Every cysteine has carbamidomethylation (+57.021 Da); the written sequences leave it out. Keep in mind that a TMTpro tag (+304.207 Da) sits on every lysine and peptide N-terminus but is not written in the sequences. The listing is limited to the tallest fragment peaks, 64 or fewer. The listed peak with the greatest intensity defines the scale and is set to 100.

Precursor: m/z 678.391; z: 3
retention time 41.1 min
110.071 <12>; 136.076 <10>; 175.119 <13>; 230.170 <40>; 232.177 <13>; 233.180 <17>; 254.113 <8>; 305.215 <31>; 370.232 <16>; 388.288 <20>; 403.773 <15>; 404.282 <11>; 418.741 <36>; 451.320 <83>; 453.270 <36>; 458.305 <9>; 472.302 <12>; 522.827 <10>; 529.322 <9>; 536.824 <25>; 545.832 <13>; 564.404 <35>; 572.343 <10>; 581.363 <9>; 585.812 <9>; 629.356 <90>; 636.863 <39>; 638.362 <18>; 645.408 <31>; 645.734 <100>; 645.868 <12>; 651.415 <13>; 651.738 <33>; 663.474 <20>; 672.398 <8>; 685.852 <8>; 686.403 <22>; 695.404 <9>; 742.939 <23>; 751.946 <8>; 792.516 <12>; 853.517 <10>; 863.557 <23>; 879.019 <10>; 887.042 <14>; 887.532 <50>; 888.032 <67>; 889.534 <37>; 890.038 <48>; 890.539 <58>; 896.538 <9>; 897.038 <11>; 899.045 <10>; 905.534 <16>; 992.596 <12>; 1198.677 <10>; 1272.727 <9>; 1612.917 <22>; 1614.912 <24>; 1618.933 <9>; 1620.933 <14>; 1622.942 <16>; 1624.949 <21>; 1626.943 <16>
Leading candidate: KS[+79.9663]HEAEVLK, probability 99%
Calculated monoisotopic mass: 2032.1540 Da; Explained intensity: 35%; Backbone bonds with an ion: 6 of 8; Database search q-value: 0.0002; Protein match: Stathmin (STMN1, P16949); Protein positions: 62-70; Neutral mass: 2032.151 Da
Interpreted peaks: 645.734 is prec-98(3+); 451.320 is y1; 636.863 is b6-98(2+); 564.404 is y2; 305.215 is tag ion; 536.824 is b4-98(2+); 863.557 is y5; 742.939 is b8-98(2+); 686.403 is b7-98(2+); 663.474 is y3; 403.773 is b2-98(2+); 992.596 is y6; 110.071 is imm H; 792.516 is y4; 472.302 is b3-98(2+); 572.343 is b5-98(2+); 1198.677 is y8-98; 585.812 is b4(2+); 1272.727 is b6-98; 685.852 is b6(2+)

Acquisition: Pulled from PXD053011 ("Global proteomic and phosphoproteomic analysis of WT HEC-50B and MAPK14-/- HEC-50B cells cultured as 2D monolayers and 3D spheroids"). The sample derives from Homo sapiens. The enzyme used for digestion was trypsin. Spectra were recorded on Orbitrap Exploris 480 using HCD fragmentation.